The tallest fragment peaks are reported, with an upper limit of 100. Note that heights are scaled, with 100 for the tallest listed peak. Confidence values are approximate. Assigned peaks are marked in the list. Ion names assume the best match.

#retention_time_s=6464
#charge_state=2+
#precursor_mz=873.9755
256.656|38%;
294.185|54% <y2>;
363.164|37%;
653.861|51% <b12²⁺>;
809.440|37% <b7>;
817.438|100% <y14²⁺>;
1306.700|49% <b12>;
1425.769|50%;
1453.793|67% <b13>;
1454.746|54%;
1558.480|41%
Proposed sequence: LPVEDVRPLSEAFFK
Certainty: fairly high
Next best: nothing close
PTMs: none
Calculated monoisotopic mass: 1745.9352 Da
Precursor mass error: +0.7 ppm
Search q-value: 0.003
From protein: ATP-binding cassette sub-family A member 9 (Abca9, Q8K449)
Organism: Mus musculus
Order not fixed by the main ion series: P2-R7, P8-A12, F14-K15

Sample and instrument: The sample originates from Mus musculus. The proteins underwent trypsin digestion. Instrument: Orbitrap Exploris 480, HCD.